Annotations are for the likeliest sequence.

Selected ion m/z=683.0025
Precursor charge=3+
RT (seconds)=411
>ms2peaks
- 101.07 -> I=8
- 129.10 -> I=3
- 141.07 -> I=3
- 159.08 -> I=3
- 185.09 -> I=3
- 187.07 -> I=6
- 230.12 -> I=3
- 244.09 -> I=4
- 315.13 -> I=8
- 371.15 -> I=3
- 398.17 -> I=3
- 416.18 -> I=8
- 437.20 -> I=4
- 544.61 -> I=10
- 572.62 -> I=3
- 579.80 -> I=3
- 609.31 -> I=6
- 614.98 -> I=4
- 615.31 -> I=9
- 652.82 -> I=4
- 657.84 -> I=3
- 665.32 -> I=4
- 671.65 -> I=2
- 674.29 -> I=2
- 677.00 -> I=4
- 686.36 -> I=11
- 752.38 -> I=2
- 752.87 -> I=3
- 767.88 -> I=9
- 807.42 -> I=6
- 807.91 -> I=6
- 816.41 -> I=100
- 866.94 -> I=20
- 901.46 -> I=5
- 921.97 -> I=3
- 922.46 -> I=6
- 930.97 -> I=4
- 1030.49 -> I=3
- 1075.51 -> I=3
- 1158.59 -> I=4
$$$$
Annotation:
m/z 101.07: imm Q
m/z 129.10: y1-H2O
m/z 159.08: a2
m/z 187.07: b2
m/z 230.12: int QT
m/z 244.09: int DQ
m/z 315.13: b3
m/z 398.17: b4-H2O
m/z 416.18: b4
m/z 579.80: y11²⁺
m/z 657.84: y13²⁺
m/z 677.00: p-H2O³⁺
m/z 686.36: y14²⁺
m/z 767.88: y15²⁺
m/z 807.42: y16-H2O²⁺
m/z 807.91: y16-NH3²⁺
m/z 816.41: y16²⁺
m/z 866.94: y17²⁺
m/z 901.46: y9
m/z 921.97: y18-H2O²⁺
m/z 922.46: y18-NH3²⁺
m/z 930.97: y18²⁺
m/z 1030.49: y10
m/z 1158.59: y11
Interpretation: ADQTPYGGVKESGNGREGPK [good, 90%]
Mods: none
Theoretical neutral mass: 2045.9766 Da
Intensity explained: 78%
Cleavages seen: 9 of 19
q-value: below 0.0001
From protein: 3-sulfolactaldehyde dehydrogenase (DEACI_1737, A0A8S0W4R4)
Protein's organism: Acididesulfobacillus acetoxydans
Measured neutral mass: 2045.986 Da
Order not fixed by the main ion series: A1-D2, G8-V9, S12-K20

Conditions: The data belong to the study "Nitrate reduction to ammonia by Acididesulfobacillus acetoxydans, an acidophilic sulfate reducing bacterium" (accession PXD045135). In terms of species, the sample is from Acididesulfobacillus acetoxydans. Sample conditions: strain: DSM 29876; material: cells; medium: anoxic basal medium with glycerol and yeast extract; time: mid-exponential phase; treatment: sulfate as electron acceptor (20 mM sulfate). The sample was digested using trypsin. The spectra come from Orbitrap Exploris 480, and fragmentation was by HCD.